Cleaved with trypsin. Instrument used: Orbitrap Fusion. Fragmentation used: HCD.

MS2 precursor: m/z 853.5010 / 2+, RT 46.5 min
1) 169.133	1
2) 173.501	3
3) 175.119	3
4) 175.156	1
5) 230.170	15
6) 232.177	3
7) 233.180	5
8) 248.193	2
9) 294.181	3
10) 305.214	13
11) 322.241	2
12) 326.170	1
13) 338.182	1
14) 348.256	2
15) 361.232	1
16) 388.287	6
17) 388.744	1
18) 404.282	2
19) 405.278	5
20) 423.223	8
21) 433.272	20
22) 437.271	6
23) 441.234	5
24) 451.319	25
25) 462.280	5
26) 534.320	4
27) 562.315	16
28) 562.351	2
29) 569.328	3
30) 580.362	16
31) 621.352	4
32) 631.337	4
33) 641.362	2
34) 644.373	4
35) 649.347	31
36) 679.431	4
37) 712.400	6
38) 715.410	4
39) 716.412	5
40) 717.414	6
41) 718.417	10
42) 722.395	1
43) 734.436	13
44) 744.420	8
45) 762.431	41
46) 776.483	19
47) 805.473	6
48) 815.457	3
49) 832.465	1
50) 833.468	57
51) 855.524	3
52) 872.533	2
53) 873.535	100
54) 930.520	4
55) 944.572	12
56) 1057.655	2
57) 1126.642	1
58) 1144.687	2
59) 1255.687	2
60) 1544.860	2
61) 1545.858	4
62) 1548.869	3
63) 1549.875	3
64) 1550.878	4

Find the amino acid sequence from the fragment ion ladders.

Precursor neutral mass is 1704.987 Da (m/z 853.5010, charge state 2+).

y ladder, read from the C-terminal end, beginning with water plus a proton (19.018):
y1 451.319: +432.301 = K(+304.21)
y2 580.362: +129.043 = E
y3 679.431: +99.069 = V
y4 776.483: +97.052 = P
y5 873.535: +97.052 = P
y6 944.572: +71.037 = A
y7 1057.655: +113.083 = L/I
y8 1144.687: +87.032 = S
The last y ion falls 561.31 short of MH+, which corresponds to a gap (could be A + W, or C(+57.02) + P, or E + Q, after taking off the terminal +304.21, in either order)

Series: b; read from: N-terminus; start: a proton (1.007):
b1 433.272: +432.265 = Q with the terminal +304.21
b2 562.315: +129.043 = E
b3 649.347: +87.032 = S
b4 762.431: +113.084 = L/I
b5 833.468: +71.037 = A
b6 930.520: +97.052 = P
b8 1126.642: +196.122 = a gap (could be P + V, in either order)
b9 1255.687: +129.045 = E
The gap from the last b ion to the whole peptide (MH+, less water) is 432.30, which corresponds to K(+304.21)

The peptide (tmtpro)-QESLAPPVEK(tmtpro) is the match, with a theoretical mass of 1704.991 Da. Note that the steps do not separate L from I.

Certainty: 99%
Explained peaks: {"451.319": "y1", "580.362": "y2", "679.431": "y3", "776.483": "y4", "873.535": "y5", "437.271": "y5^2", "944.572": "y6", "1057.655": "y7", "1144.687": "y8", "433.272": "b1", "562.315": "b2", "649.347": "b3", "762.431": "b4", "833.468": "b5", "930.520": "b6", "1126.642": "b8", "1255.687": "b9", "562.351": "y2-18", "855.524": "y5-18", "631.337": "b3-18", "744.420": "b4-18", "815.457": "b5-18", "405.278": "a1", "534.320": "a2", "621.352": "a3", "734.436": "a4", "805.473": "a5", "294.181": "int PPV", "326.170": "int PVE", "423.223": "int PPVE", "305.214": "cleaved tag"}